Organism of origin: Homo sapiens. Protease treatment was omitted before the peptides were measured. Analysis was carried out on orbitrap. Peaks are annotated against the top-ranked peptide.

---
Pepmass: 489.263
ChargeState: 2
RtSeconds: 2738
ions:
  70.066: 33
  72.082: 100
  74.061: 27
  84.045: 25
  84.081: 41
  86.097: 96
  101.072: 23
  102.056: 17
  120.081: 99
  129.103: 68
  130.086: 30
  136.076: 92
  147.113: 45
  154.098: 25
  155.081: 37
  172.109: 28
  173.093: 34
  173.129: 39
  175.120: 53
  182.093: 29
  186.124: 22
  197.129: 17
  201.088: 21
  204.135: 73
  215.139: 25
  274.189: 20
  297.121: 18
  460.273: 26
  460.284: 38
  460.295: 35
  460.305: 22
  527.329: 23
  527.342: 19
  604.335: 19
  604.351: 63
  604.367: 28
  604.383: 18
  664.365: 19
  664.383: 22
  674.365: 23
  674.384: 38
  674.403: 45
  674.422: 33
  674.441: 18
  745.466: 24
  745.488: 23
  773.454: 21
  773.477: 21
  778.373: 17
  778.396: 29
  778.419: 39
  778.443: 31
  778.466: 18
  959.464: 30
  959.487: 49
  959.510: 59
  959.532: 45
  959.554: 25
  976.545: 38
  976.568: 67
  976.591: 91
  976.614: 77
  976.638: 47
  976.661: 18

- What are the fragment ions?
  175.120  y1 +R
274.189  y2 +V
460.295  y4 +SV
664.383  y6 +GF
778.419  y7 +N
182.093  b2-18
297.121  b3-17
101.072  a1
172.109  a2
72.082  immonium V
84.045  immonium Q-17
120.081  immonium F

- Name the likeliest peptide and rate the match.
  QANGFSVVR
Probability: 0.99
Close rivals: none close

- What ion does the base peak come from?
  mz=72.082; ion=immonium V; description=the immonium ion of valine

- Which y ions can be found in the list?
  y1, y2, y4, y6 and y7.

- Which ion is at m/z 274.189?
  Assignment for m/z 274.189: y2, i.e. the last 2 residues (VR), charge 1+.

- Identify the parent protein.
  Methionine aminopeptidase 1 (METAP1, P53582), residues 281 to 289.